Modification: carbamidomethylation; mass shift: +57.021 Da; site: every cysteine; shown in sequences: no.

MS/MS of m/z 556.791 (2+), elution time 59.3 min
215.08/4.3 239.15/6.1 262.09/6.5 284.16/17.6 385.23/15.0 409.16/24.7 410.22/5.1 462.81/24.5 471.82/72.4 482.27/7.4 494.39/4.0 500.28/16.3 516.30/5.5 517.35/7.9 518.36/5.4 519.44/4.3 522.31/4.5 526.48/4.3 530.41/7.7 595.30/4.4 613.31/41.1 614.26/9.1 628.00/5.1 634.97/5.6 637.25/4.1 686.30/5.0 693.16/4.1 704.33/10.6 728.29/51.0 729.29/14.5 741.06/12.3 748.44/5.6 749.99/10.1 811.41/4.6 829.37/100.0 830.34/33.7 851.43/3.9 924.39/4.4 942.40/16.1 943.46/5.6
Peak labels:
mz,ion
262.09,y2
284.16,b3
385.23,b4
409.16,y3
410.22,y3 isotope
462.81,y8-H2O++
471.82,y8++
482.27,b5-H2O
500.28,b5
595.30,y5-H2O
613.31,y5
614.26,y5 isotope
686.30,b7-H2O
704.33,b7
728.29,y6
729.29,y6 isotope
811.41,y7-H2O
829.37,y7
830.34,y7 isotope
851.43,b8
924.39,y8-H2O
942.40,y8
943.46,y8 isotope
Possible peptides:
1. GLITDGFFSR [0.99]
Elemental formula: C51H77N13O15 | Monoisotopic mass: 1111.5662 Da | Explained intensity: 83% | Bond coverage: 6 of 9 | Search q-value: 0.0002 | Precursor neutral mass: 1111.567 Da

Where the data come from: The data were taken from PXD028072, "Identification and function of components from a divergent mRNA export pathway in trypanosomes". The sample is from Trypanosoma cruzi Dm28c. Sample details: strain: Dm28c; genotype: wild type. The digest was prepared with trypsin. Source instrument: LTQ Orbitrap XL ETD. Expect fragment mass errors of up to 0.5 m/z.